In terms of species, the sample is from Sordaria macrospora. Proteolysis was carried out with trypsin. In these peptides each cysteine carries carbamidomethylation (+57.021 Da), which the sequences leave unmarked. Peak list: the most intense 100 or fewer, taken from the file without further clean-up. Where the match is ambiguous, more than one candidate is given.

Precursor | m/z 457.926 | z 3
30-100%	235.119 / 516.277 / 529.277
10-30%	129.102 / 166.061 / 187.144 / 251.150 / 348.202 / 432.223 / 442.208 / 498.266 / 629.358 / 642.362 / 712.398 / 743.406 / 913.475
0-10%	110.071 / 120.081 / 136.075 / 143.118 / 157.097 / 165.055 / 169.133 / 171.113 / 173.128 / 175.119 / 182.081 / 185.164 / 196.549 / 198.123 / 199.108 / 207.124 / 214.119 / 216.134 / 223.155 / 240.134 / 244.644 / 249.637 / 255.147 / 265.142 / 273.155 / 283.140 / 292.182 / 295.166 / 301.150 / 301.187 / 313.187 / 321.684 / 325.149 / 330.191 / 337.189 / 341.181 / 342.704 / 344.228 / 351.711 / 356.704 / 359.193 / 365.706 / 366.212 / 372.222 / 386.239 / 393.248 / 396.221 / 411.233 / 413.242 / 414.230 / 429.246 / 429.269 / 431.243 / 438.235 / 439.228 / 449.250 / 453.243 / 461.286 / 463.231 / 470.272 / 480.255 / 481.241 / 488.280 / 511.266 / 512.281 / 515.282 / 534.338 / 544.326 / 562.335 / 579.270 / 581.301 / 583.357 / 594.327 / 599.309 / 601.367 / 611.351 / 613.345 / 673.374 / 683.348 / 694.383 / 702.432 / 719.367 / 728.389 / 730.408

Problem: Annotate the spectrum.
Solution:
182.081	y1 +Y
295.166	y2 +L
432.223	y3 +H
529.277	y4 +P
265.142	y4++
642.362	y5 +L
321.684	y5++
743.406	y6 +T
216.134	b2 +SK
273.155	b3 +G
372.222	b4 +V
429.246	b5 +G
516.277	b6 +S
629.358	b7 +I
730.408	b8 +T
365.706	b8++
511.266	y4-H2O
198.123	b2-H2O
199.108	b2-NH3
255.147	b3-H2O
411.233	b5-H2O
498.266	b6-H2O
249.637	b6-H2O++
611.351	b7-H2O
712.398	b8-H2O
356.704	b8-H2O++
413.242	b9-H2O++
344.228	a4
488.280	a6
601.367	a7
129.102	int(GV-CO)
157.097	int(GV)
207.124	int(PH-CO)
214.119	int(GVG)
223.155	int(HL-CO)
235.119	int(PH)
251.150	int(HL)
301.150	int(GVGS)
348.202	int(LPH)
359.193	int(GSIT)
449.250	int(TLPH)
461.286	int(LPHL)
110.071	Imm-H
136.075	Imm-Y

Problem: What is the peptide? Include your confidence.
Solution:
1. SKGVGSITLPHLY [firm, 99%]

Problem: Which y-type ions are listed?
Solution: y1, y2, y3, y4, y5 and y6.

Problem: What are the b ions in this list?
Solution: b2, b3, b4, b5, b6, b7 and b8.

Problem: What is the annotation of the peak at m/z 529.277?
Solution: The peak at m/z 529.277 is y4: the last 4 residues (PHLY), charge 1+.

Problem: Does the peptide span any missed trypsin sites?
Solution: Cleavage was missed after K2, for a total of 1.